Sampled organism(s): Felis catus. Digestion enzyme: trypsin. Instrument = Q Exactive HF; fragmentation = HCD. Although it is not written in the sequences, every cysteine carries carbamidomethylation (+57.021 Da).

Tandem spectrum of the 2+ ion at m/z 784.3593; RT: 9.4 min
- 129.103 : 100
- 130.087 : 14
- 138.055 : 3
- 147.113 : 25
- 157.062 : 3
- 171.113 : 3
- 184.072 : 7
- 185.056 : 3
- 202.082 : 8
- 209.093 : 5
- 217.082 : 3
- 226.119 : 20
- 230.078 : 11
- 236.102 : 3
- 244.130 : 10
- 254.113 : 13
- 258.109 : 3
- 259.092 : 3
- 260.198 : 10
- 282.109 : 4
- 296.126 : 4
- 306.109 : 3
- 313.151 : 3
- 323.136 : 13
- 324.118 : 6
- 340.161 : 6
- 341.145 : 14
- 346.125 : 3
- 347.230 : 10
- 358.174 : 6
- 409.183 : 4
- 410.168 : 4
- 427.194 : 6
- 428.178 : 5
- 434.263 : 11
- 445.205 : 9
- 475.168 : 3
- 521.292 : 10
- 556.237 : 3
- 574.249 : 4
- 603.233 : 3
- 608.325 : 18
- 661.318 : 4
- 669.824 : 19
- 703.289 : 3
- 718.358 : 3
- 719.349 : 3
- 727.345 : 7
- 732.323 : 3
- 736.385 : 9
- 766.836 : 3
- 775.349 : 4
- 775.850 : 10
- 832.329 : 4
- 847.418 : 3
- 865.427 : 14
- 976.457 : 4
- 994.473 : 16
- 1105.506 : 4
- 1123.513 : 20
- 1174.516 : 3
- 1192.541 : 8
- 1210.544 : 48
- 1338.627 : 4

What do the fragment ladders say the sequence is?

A precursor at m/z 784.3593 with charge 2+ means a neutral mass of 1566.704 Da.

y-ion series, C-terminus onward, starting at 19.018 (water plus a proton):
y1 147.113: +128.095 = K
y2 260.198: +113.085 = L/I
y3 347.230: +87.032 = S
y4 434.263: +87.033 = S
y5 521.292: +87.029 = S
y6 608.325: +87.033 = S
y7 736.385: +128.060 = Q
y8 865.427: +129.042 = E
y9 994.473: +129.046 = E
y10 1123.513: +129.040 = E
y11 1210.544: +87.031 = S
The whole peptide (MH+) lies 357.17 above the last y ion, matching an unresolved gap

The b ions, taken from the N-terminus, build up from a proton (1.007):
b2 230.078: +229.071 = a gap that may be D + N (this step gives no order)
b3 358.174: +128.096 = K
b4 445.205: +87.031 = S
b5 574.249: +129.044 = E
b6 703.289: +129.040 = E
b7 832.329: +129.040 = E

That gives <gap 229.071>KSEEEQSSSSLK; these steps do not settle the rest. L stands for leucine or isoleucine, which have the same mass.

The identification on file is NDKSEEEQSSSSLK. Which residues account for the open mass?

Gap 229.071 -> ND (229.070)
Total: 1566.701 Da calculated, 1566.704 Da from the precursor.

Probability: 99%
What each peak is: {"y1-H2O": 129.103, "y11": 1210.544, "y1": 147.113, "y10": 1123.513, "y12^2": 669.824, "y6": 608.325, "y9": 994.473, "y1-NH3": 130.087, "y8": 865.427, "b3-NH3": 341.145, "b2": 230.078, "y4": 434.263, "precursor-NH3^2": 775.850, "y3": 347.230, "int. DK": 244.130, "y2": 260.198, "y5": 521.292, "y7": 736.385, "b4": 445.205, "a2": 202.082, "y11-H2O": 1192.541, "y13^2": 727.345, "b3-H2O": 340.161, "b4-H2O": 427.194, "b3": 358.174, "b4-NH3": 428.178, "y10-H2O": 1105.506, "precursor-H2O^2": 775.349, "y9-H2O": 976.457, "b5": 574.249, "b7": 832.329, "b6": 703.289, "int. SEE": 346.125, "int. EE": 259.092, "y8-H2O": 847.418, "int. SE": 217.082, "int. EQ": 258.109, "b5-H2O": 556.237, "int. SEEE": 475.168}